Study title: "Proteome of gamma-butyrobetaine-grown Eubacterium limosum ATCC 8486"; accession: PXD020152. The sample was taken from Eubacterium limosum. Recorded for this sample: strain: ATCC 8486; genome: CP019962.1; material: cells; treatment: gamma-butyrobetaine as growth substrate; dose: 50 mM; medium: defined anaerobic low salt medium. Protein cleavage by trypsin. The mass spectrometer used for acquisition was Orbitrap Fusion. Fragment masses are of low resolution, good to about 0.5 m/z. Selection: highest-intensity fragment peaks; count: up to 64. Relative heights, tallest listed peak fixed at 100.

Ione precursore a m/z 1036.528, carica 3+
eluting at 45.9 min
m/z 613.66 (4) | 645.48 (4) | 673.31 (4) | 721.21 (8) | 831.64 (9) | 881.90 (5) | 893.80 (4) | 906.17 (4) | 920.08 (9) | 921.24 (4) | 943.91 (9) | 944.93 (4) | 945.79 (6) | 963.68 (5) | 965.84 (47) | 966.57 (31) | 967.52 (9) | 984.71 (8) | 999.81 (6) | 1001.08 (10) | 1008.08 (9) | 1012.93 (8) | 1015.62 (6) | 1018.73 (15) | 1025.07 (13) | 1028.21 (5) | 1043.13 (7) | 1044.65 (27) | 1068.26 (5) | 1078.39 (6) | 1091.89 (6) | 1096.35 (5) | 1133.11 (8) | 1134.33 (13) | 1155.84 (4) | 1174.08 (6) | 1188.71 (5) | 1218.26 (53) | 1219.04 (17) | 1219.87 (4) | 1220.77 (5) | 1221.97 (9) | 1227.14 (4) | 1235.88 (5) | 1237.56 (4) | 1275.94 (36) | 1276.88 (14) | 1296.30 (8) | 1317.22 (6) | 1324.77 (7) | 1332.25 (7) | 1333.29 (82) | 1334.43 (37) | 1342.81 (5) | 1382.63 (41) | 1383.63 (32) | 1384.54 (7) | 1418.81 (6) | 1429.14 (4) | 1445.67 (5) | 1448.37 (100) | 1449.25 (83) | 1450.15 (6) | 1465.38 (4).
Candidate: VIMVDDPALEVYTTEPYVHAFTEIINK
Estimated confidence: highly likely
Next best: -
PTMs: none | Chemical formula: C143H219N31O44S | Theoretical neutral mass: 3106.5573 Da | Explained intensity: 45% | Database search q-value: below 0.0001 | Measured neutral mass: 3106.562 Da | Order not shown by the fragments: V1-I2, P7-A8, L9-E10, T14-V18, H19-K27
Peak annotations: b6 673.31; y14^2 831.64; y15^2 881.90; y16^2 963.68; y25^3 965.84; y17^2 1012.93; b18^2 1018.73; y19^2 1134.33; y21^2 1218.26; y22^2 1275.94; y23^2 1333.29; y24^2 1382.63; y25^2 1448.37